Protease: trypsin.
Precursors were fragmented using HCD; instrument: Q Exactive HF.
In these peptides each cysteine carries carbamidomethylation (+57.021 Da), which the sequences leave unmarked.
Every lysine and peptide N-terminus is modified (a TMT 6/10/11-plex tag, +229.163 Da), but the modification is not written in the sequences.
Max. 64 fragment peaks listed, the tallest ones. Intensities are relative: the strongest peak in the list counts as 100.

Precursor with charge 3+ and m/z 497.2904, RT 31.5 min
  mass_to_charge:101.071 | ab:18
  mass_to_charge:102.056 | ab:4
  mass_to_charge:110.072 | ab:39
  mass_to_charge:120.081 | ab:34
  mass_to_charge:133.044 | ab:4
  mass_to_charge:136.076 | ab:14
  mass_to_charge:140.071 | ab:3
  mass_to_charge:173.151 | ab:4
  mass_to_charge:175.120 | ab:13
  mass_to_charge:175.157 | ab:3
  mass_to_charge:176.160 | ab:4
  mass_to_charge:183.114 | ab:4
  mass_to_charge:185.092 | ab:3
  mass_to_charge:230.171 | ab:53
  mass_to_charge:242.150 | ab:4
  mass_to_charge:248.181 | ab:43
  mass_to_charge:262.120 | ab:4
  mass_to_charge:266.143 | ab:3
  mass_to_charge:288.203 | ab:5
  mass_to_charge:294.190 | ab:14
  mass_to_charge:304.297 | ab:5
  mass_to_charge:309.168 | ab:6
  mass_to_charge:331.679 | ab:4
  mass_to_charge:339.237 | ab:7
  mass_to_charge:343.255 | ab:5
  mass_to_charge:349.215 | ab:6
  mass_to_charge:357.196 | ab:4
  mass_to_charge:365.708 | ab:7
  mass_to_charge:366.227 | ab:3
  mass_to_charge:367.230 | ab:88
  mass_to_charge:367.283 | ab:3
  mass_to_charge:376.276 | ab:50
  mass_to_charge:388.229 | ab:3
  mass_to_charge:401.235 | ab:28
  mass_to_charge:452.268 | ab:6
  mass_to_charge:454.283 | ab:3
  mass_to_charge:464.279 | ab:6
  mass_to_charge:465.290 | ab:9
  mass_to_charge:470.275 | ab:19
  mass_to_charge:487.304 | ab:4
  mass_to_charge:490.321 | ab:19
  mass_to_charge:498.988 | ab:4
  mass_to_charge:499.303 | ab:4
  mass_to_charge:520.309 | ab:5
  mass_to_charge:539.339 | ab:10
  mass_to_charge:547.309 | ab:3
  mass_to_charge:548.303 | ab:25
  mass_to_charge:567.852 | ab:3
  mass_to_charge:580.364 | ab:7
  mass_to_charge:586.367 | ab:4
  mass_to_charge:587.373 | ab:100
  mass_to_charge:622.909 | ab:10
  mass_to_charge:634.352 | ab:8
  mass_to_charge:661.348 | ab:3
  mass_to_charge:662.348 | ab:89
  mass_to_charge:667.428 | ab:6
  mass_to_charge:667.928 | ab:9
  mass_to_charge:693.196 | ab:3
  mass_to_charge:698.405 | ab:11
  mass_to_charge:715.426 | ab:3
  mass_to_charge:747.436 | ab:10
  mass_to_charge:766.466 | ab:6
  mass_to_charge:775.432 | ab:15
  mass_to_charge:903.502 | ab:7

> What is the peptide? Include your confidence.
GNFNIQPNK
P(correct): 99%

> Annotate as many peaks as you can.
587.373: y3 | 662.348: b4 | 230.171: whole tag | 376.276: y1 | 120.081: imm(F) | 401.235: b2 | 548.303: b3 | 490.321: y2 | 101.071: imm(Q) | 775.432: b5 | 294.190: y3^2 | 698.405: y4-NH3 | 747.436: a5 | 634.352: a4 | 520.309: a3 | 242.150: int IQ | 262.120: int NF | 715.426: y4

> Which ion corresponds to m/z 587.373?
The ion at m/z 587.373 is y3, corresponding to the last 3 residues (PNK), charge 1+.

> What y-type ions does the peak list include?
y1, y2, y3 and y4.

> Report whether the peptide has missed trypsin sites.
The peptide contains none.

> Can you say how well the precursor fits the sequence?
From the calculated m/z, 497.2891, an error of +2.6 ppm follows.